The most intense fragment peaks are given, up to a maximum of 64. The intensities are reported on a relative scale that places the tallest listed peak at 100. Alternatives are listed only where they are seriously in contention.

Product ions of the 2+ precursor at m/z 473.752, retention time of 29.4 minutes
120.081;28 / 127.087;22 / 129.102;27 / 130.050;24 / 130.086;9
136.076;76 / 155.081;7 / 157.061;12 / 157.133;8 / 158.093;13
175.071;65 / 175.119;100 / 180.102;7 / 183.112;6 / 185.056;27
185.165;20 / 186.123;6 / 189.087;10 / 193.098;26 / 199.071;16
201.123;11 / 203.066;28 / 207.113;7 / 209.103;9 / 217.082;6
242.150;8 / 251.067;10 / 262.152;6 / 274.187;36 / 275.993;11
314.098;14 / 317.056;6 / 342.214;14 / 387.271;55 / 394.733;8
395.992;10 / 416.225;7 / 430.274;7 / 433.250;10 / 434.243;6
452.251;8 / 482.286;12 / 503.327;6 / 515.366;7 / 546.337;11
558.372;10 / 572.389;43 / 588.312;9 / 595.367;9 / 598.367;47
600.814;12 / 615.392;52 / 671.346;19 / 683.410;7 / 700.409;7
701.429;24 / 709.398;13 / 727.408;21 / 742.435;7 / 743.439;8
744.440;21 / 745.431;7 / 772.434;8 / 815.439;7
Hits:
1. DSEGK(+43.01)LVR - 90%
Mods: carbamylation on K5 | Formula: C38H67N13O15 | Monoisotopic mass: 945.4880 Da | Bonds covered: 6 of 7 | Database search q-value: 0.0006 | Species: Echinicola pacifica | Neutral mass: 945.489 Da
Peak annotations:
ion	m/z
y1-NH3	158.093
a2	175.071
y1	175.119
b2-H2O	185.056
int. SE-CO	189.087
int. SE-H2O	199.071
b2	203.066
int. SE	217.082
y2	274.187
b3-H2O	314.098
int. GK(+43.01)L	342.214
y3	387.271
y4	558.372
y5-NH3	598.367
y5	615.392
y6-NH3	727.408
y6	744.440

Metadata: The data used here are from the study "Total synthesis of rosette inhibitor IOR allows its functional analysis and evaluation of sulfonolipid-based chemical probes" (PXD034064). The proteins had been digested by trypsin.